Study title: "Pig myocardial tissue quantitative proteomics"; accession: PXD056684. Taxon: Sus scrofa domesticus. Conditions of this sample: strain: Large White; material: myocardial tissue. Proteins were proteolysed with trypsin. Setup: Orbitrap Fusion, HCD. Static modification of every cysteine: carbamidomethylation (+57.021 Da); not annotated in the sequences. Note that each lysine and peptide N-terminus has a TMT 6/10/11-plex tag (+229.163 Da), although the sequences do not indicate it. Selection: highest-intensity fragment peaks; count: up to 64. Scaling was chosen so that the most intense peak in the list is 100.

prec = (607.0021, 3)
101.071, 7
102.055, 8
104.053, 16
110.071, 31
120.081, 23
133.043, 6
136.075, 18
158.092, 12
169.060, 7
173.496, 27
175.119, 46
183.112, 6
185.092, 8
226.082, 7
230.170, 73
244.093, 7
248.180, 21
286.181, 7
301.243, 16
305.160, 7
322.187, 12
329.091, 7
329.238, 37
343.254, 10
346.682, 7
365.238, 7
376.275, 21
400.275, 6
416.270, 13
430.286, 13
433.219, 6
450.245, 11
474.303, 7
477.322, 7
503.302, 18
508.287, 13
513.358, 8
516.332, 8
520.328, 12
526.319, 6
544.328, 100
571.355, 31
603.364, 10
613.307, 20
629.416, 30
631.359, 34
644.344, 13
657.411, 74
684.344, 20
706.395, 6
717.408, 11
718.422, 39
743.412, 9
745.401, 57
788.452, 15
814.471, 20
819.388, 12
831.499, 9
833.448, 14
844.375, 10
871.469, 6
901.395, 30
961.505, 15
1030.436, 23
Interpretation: VSSQNIQDFPSVLR, probability 99%
Monoisotopic mass: 1817.9839 Da | Precursor error: +0.3 ppm | Matched intensity: 39% | Bonds covered: 11 of 13 | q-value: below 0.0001 | Observed mass: 1817.984 Da
Assignments:
- 230.170: tag ion
- 745.401: b5
- 175.119: y1
- 718.422: y6
- 329.238: b1
- 631.359: b4
- 571.355: y5
- 120.081: F immonium
- 503.302: b3
- 301.243: a1
- 961.505: y8
- 833.448: y7
- 416.270: b2
- 158.092: y1-17
- 717.408: a5
- 603.364: a4
- 474.303: y4
- 101.071: Q immonium
- 286.181: y5^2
Probably mixed in: VTNLMEGCAYQFR (3+), giving y2 322.187, b2 430.286, y3 450.245, b3 544.328, y4 613.307, b4 657.411, y5 684.344, b5 788.452, y6 844.375, y7 901.395, y8 1030.436